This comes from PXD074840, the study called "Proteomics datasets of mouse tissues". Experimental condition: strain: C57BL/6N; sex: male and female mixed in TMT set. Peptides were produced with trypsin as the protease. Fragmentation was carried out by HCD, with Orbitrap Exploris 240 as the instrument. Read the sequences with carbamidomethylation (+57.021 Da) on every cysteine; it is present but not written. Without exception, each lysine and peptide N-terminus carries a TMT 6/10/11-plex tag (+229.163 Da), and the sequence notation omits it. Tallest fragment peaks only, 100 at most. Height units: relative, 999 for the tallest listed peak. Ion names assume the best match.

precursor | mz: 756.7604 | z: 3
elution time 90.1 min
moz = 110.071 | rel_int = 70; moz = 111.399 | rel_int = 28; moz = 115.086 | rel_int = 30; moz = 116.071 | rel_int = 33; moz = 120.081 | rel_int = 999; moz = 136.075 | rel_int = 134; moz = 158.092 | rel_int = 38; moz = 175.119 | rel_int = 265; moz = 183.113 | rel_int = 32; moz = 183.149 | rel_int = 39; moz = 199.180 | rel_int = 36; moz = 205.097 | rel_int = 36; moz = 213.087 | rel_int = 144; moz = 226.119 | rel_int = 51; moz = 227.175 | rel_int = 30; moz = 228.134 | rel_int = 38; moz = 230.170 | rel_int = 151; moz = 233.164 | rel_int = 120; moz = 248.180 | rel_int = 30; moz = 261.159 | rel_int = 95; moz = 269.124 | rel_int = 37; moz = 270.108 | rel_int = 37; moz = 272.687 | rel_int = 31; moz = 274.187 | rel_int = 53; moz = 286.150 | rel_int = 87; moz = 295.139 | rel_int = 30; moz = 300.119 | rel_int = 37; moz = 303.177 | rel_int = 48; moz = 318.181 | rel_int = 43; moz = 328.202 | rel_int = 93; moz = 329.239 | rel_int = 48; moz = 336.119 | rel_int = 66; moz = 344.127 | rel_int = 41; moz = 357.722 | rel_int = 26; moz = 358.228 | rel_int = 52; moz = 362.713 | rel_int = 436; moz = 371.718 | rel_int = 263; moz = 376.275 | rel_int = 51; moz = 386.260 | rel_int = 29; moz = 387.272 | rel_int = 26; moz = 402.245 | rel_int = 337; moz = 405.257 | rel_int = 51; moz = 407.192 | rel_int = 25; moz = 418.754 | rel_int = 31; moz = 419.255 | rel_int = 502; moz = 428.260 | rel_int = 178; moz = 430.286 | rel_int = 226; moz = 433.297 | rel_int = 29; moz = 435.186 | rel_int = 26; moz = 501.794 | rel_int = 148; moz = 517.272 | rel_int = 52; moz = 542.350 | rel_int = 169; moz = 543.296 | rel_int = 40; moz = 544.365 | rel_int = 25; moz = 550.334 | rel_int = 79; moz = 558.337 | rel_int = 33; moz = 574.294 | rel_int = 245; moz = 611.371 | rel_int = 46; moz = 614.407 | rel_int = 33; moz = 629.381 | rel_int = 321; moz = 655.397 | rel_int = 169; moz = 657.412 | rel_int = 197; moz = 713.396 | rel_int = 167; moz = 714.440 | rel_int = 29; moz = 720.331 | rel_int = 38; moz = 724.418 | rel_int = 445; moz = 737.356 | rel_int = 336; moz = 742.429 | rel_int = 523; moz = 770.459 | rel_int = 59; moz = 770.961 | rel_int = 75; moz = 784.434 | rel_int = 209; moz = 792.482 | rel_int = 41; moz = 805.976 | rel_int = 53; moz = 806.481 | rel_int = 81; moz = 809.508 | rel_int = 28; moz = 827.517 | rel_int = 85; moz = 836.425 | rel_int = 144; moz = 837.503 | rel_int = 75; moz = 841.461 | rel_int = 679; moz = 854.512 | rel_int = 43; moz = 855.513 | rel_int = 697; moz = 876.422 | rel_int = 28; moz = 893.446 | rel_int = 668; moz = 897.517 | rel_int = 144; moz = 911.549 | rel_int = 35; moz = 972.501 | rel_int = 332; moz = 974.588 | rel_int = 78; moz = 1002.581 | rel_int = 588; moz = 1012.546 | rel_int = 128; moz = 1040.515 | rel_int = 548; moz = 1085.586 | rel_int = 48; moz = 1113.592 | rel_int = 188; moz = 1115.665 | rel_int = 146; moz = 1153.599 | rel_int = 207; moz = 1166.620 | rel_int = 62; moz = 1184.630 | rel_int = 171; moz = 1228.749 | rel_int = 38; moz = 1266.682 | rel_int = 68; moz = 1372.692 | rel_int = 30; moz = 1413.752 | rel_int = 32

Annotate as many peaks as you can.
120.081 → immonium F
136.075 → immonium Y
158.092 → y1-NH3
175.119 → y1
199.180 → internal-IL-CO
205.097 → internal-FG
226.119 → internal-PQ
227.175 → internal-IL
228.134 → internal-VQ
230.170 → cleaved tag
233.164 → internal-LF-CO
261.159 → internal-LF
286.150 → y2-NH3
303.177 → y2
318.181 → internal-LFG
329.239 → b1
336.119 → internal-YGD
402.245 → y3
430.286 → b2
435.186 → internal-VYGD
517.272 → y4
574.294 → y5
655.397 → b4
720.331 → y6-NH3
724.418 → b5-H2O
737.356 → y6
742.429 → b5
827.517 → a6
836.425 → y7
837.503 → b6-H2O
855.513 → b6
876.422 → y8-NH3
893.446 → y8
974.588 → a7
1002.581 → b7
1040.515 → y9
1115.665 → b8
1153.599 → y10
1228.749 → b9
1266.682 → y11
1413.752 → y12

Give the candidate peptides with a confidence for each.
- VTPQSLFILFGVYGDVQR: near certain, 99%
Probably mixed in: QALSPDMLATDLAYYLVR, 3+, precursor 757.08. Ions: y2 274.187, y3 387.272, b3 542.350, y4 550.334, b4 629.381, y5 713.396, y6 784.434, b6 841.461, y7 897.517, b7 972.501, y8 1012.546, b8 1085.586, y9 1113.592, y10 1184.630, b11 1372.692